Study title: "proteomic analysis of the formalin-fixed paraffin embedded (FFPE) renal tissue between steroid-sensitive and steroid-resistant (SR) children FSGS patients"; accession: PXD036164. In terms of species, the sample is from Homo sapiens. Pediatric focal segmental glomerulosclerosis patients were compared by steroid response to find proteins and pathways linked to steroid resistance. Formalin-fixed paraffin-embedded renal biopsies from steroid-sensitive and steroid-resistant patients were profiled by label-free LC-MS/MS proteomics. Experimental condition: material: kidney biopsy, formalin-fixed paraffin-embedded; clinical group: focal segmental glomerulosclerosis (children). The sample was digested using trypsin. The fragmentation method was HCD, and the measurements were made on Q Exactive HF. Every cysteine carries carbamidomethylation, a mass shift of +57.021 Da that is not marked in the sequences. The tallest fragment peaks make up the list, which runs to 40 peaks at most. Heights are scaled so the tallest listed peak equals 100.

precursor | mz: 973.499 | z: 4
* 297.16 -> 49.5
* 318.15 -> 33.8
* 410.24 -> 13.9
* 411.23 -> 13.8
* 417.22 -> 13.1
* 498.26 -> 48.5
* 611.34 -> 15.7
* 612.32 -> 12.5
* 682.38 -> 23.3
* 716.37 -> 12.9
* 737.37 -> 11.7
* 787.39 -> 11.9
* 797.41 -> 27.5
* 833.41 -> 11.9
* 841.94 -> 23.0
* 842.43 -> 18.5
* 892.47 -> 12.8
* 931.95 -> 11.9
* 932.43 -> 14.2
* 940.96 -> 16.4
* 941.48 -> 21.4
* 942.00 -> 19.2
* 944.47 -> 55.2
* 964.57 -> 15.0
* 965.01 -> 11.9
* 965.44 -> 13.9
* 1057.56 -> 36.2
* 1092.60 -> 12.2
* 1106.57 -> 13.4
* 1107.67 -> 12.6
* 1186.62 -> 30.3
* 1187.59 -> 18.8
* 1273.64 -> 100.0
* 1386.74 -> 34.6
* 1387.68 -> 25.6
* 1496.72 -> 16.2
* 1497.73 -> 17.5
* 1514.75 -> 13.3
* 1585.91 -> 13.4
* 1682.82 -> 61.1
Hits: unknown
Precursor neutral mass: 3889.967 Da